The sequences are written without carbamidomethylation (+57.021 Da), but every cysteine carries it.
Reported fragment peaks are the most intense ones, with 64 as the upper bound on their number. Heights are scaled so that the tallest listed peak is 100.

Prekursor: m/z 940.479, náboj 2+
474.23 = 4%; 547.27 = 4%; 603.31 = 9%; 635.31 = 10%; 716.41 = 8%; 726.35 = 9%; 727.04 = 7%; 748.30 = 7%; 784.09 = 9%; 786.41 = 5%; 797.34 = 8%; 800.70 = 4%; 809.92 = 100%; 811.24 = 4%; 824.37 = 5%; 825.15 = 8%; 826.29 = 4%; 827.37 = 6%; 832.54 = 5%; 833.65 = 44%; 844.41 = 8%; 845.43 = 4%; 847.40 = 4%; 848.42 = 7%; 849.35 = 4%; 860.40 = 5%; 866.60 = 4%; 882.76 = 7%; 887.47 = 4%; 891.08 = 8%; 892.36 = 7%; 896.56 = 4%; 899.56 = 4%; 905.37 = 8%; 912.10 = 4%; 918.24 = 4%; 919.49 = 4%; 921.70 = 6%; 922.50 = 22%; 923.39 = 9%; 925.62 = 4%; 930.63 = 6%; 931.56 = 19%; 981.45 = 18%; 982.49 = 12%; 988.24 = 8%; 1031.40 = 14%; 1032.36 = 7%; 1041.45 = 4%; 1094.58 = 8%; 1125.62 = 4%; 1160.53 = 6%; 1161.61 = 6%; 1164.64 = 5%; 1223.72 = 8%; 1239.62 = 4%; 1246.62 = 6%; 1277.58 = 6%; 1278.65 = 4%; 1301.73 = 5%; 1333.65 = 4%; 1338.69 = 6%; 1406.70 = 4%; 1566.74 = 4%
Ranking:
1. DVVDLDEIHQIELWR, 0.99
Formula: C84H130N22O27
Calculated monoisotopic mass: 1878.9476 Da
Cleavages seen: 11 of 14
From protein: Allene oxide synthase-lipoxygenase protein (CGI_10011553, K1PVF1)
Protein's organism: Magallana gigas
Peak identities: 474.23 y3; 603.31 y4; 716.41 y5; 726.35 y11++; 784.09 y12++; 786.41 b7; 827.37 y6-NH3; 833.65 y13++; 844.41 y6; 845.43 y6 iso1; 899.56 b8; 931.56 precursor-H2O++; 981.45 y7; 982.49 y7 iso1; 1094.58 y8; 1164.64 b10; 1223.72 y9; 1277.58 b11; 1278.65 b11 iso1; 1338.69 y10; 1406.70 b12; 1566.74 y12

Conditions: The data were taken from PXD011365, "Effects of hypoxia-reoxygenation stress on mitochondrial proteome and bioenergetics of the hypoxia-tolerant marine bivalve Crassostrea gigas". Origin (species): Magallana gigas. Recorded for this sample: material: gill mitochondria; extract: phosphoprotein-enriched mitochondrial proteins. Proteins were proteolysed with trypsin. Acquired with CID fragmentation. Expect fragment mass errors of up to 0.5 m/z.